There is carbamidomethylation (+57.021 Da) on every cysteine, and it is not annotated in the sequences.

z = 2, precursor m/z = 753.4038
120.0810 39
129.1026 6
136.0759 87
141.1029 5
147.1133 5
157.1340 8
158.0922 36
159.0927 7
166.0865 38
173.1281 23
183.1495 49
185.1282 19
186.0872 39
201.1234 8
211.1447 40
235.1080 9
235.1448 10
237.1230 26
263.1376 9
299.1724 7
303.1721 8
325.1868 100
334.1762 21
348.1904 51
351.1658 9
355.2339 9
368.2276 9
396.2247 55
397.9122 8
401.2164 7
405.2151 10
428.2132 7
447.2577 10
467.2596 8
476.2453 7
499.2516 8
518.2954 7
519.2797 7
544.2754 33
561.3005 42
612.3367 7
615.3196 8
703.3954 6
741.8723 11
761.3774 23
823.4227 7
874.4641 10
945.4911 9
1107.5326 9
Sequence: LAYVAAGDLAPINAF (prob. 0.99)
Elemental formula: C71H108N16O20
Calculated monoisotopic mass: 1504.7926 Da
Bond coverage: 10 of 14
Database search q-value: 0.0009
Peptide ends: one end was not made by the enzyme
Annotated peaks:
m/z 120.08: imm(F)
m/z 136.08: imm(Y)
m/z 157.13: a2
m/z 158.09: int. NA-CO
m/z 166.09: y1
m/z 183.15: int. PI-CO
m/z 185.13: b2
m/z 186.09: int. NA
m/z 211.14: int. PI
m/z 235.11: int. AY
m/z 235.14: int. YV-CO
m/z 237.12: y2
m/z 263.14: int. YV
m/z 299.17: int. INA
m/z 325.19: int. PIN
m/z 334.18: int. AYV
m/z 348.19: b3
m/z 351.17: y3
m/z 396.22: int. APIN
m/z 405.22: int. AYVA
m/z 447.26: b4
m/z 518.30: b5
m/z 544.28: y5-NH3
m/z 561.30: y5
m/z 615.32: y6-NH3
m/z 761.38: b8
m/z 874.46: b9
m/z 945.49: b10

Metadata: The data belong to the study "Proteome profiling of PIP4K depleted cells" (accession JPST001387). organism=Homo sapiens. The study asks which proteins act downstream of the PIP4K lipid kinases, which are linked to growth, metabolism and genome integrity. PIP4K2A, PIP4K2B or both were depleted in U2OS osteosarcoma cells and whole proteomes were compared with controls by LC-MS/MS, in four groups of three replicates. Sample details: strain: U2OS; material: cells. The proteins were cleaved with trypsin. Instrument | Q Exactive.